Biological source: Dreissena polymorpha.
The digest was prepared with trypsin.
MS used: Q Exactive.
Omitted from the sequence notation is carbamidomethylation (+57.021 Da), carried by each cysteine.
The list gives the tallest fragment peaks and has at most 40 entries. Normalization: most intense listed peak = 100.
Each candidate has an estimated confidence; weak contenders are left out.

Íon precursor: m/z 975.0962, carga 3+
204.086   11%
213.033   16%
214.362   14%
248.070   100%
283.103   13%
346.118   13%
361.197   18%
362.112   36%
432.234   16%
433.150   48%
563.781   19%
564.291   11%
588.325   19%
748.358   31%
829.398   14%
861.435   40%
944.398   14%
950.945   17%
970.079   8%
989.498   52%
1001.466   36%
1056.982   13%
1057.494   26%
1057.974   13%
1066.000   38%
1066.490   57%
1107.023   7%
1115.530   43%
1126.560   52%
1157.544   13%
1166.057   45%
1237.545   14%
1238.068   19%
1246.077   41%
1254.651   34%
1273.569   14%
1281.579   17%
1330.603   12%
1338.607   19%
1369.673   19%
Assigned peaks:
y(3) +WAR: 432.234
y(5) +GV: 588.325
y(6) +C: 748.358
y(7) +L: 861.435
y(8) +Q: 989.498
y(9) +H: 1126.560
y(9)^2: 563.781
y(10) +K: 1254.651
y(11) +D: 1369.673
y(13)^2 +CK: 829.398
y(15)^2 +NE: 950.945
y(16)^2 +T: 1001.466
y(17)^2 +E: 1066.000
y(18)^2 +V: 1115.530
y(19)^2 +T: 1166.057
y(20)^2 +C: 1246.077
y(21)^2 +A: 1281.579
y(22)^2 +N: 1338.607
b(2) +SC: 248.070
b(3) +N: 362.112
b(4) +A: 433.150
y(17)-H2O^2: 1056.982
y(17)-NH3^2: 1057.494
y(18)-NH3^2: 1107.023
y(19)-NH3^2: 1157.544
y(20)-NH3^2: 1237.545
int. CNA: 346.118
Sequences that fit:
1. SCNACTVETNECKDKHQLCGVWAR [high]
Formula: C117H187N39O41S4 | Calculated mass: 2922.2630 Da | Share of listed intensity explained: 79% | Bond coverage: 17 of 23 | Precursor neutral mass: 2922.267 Da | Order not shown by the fragments: S1-C2, N10-E11, C12-K13, G20-V21, W22-R24